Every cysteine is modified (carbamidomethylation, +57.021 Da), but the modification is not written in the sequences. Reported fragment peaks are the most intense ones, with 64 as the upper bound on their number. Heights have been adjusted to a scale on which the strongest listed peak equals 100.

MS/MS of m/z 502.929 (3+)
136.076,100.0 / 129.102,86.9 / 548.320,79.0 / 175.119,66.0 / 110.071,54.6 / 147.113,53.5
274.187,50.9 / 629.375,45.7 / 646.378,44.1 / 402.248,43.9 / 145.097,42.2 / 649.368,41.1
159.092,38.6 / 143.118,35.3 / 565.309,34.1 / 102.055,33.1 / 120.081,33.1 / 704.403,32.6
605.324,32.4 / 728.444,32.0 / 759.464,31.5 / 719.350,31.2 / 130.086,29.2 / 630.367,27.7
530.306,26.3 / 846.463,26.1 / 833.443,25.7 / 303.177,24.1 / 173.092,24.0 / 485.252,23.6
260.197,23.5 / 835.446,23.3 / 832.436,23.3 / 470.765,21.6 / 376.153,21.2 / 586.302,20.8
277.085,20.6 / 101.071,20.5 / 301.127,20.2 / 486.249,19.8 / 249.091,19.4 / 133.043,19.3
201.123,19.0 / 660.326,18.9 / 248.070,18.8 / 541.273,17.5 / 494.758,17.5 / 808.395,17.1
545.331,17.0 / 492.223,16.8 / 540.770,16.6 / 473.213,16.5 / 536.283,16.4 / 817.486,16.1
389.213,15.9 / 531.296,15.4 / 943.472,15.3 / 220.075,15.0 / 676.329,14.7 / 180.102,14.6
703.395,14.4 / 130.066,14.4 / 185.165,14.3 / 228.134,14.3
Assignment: TAYHILNEYVQR
Probability: 99%
Modified residues: none
Chemical formula: C68H103N19O20
Theoretical neutral mass: 1505.7627 Da
Bonds covered: 8 of 11
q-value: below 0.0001
Order not fixed by the main ion series: T1-A2, Y3-H4, N7-E8
Marked peaks:
175.119: y1
303.177: y2
402.248: y3
565.309: y4
808.395: y6
173.092: b2
473.213: b4
586.302: b5
145.097: a2
485.252: AYHI internal
101.071: immonium Q
102.055: immonium E
110.071: immonium H
136.076: immonium Y

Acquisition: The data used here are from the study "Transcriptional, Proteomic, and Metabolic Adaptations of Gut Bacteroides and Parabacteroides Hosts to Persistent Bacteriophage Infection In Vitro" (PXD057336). The peptides result from digestion with trypsin. Acquisition: HCD on Orbitrap Exploris 480.